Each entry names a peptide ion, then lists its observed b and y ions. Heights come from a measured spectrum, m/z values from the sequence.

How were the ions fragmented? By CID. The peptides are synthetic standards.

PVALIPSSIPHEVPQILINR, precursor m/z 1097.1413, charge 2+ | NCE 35
381.250	363	b4
494.334	345	b5
515.330	54	y4
591.386	18	b6
628.414	36	y5
658.378	91	y11^2
678.419	54	b7
756.473	18	y6
765.451	145	b8
801.952	18	y14^2
839.980	36	b16^2
850.478	799	y15^2
853.525	654	y7
878.535	182	b9
907.020	109	y16^2
952.594	200	y8
963.562	109	y17^2
975.587	36	b10
1081.636	127	y9
1112.646	36	b11
1218.695	36	y10
1241.689	91	b12
1315.748	999	y11
1340.757	218	b13
1428.832	54	y12
1437.810	18	b14
1515.864	36	y13
1602.896	36	y14
1678.953	36	b16
1699.949	509	y15

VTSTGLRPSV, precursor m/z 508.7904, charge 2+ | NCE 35
201.123	320	b2
205.118	30	y2
302.171	559	y3
389.203	80	b4
406.735	20	b8^2
408.732	220	y8^2
446.225	70	b5
450.251	160	b9^2
458.272	370	y4
459.256	240	y9^2
559.309	110	b6
571.356	260	y5
628.378	569	y6
715.410	769	b7
729.425	230	y7
816.457	999	y8
899.495	30	b9
917.505	80	y9

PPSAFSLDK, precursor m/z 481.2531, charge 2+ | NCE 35
147.113	90	y1
195.113	50	b2
262.140	70	y2
282.145	30	b3
353.182	50	b4
375.224	30	y3
384.200	20	y7^2
432.727	999	y8^2
462.256	140	y4
500.250	60	b5
587.282	40	b6
609.324	110	y5
680.361	60	y6
700.366	130	b7
767.393	240	y7
815.393	579	b8
864.446	480	y8

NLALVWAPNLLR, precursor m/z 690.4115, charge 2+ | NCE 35
228.134	50	b2
288.203	20	y2
299.171	150	b3
412.255	210	b4
484.787	20	y8^2
511.324	390	b5
515.330	10	y4
576.848	30	y10^2
612.383	509	y5
633.390	10	y11^2
683.420	330	y6
697.403	60	b6
768.440	220	b7
869.499	999	y7
968.568	360	y8
1081.652	140	y9
1092.620	30	b10
1152.689	70	y10
1205.704	30	b11

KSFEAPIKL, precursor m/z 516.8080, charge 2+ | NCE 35
216.134	20	b2
260.197	170	y2
330.671	10	b6^2
373.281	10	y3
451.261	90	b8^2
452.761	20	y8^2
470.334	120	y4
492.245	80	b4
541.371	140	y5
563.282	120	b5
660.335	30	b6
670.413	40	y6
773.419	999	b7
817.482	120	y7
901.514	90	b8
904.514	430	y8

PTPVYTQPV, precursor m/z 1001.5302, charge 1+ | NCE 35
395.229	50	b4
558.292	130	b5
607.309	40	y5
659.340	70	b6
787.398	999	b7
803.430	260	y7
884.451	50	b8

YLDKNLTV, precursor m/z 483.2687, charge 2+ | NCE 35
219.134	130	y2
277.155	330	b2
374.205	20	b6^2
392.182	50	b3
401.737	40	y7^2
424.729	619	b7^2
446.261	10	y4
520.277	20	b4
574.356	60	y5
634.320	10	b5
689.383	999	y6
747.404	280	b6
802.467	50	y7
848.451	380	b7

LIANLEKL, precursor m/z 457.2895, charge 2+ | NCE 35
132.102	50	y1
227.175	280	b2
260.197	70	y2
298.213	60	b3
308.687	10	y5^2
344.205	50	y6^2
389.239	60	y3
391.742	250	b7^2
400.747	170	y7^2
412.255	30	b4
502.324	30	y4
525.340	40	b5
616.366	80	y5
654.382	80	b6
687.404	999	y6
782.477	170	b7
800.488	40	y7

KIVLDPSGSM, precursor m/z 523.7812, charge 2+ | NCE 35
150.058	40	y1
237.090	70	y2
242.186	50	b2
294.112	40	y3
341.255	250	b3
377.229	10	b7^2
381.144	20	y4
449.256	450	b9^2
454.339	869	b4
478.197	939	y5
569.366	999	b5
593.224	899	y6
666.419	30	b6
706.308	350	y7
753.451	150	b7
805.376	170	y8
810.472	200	b8
897.504	609	b9

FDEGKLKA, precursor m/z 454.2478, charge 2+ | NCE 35
218.150	140	y2
263.103	899	b2
323.200	290	y6^2
331.234	110	y3
345.676	10	b6^2
380.714	210	y7^2
392.145	210	b3
409.724	999	b7^2
449.167	20	b4
459.329	20	y4
516.350	460	y5
577.262	100	b5
645.393	929	y6
690.346	220	b6
760.420	260	y7
818.441	30	b7